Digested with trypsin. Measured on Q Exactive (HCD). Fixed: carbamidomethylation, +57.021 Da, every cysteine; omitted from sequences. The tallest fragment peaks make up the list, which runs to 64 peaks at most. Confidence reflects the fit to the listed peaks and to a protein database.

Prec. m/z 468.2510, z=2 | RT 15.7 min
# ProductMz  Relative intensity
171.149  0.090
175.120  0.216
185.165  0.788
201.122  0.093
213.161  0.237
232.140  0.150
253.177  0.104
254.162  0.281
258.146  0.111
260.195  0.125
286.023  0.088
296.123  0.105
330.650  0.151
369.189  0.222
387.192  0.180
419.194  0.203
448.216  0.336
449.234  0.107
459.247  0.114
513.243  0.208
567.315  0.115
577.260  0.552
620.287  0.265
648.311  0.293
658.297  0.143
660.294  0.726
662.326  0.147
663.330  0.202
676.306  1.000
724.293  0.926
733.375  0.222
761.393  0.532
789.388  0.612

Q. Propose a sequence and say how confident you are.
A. RPDGSYIK
Assignment confidence: 99%

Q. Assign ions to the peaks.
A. 254.162 = b2, 260.195 = y2, 369.189 = b3, 459.247 = prec-H2O²⁺, 513.243 = b5, 567.315 = y5, 648.311 = a6, 658.297 = b6-H2O, 676.306 = b6, 761.393 = a7, 789.388 = b7

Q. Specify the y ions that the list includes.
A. y2 and y5.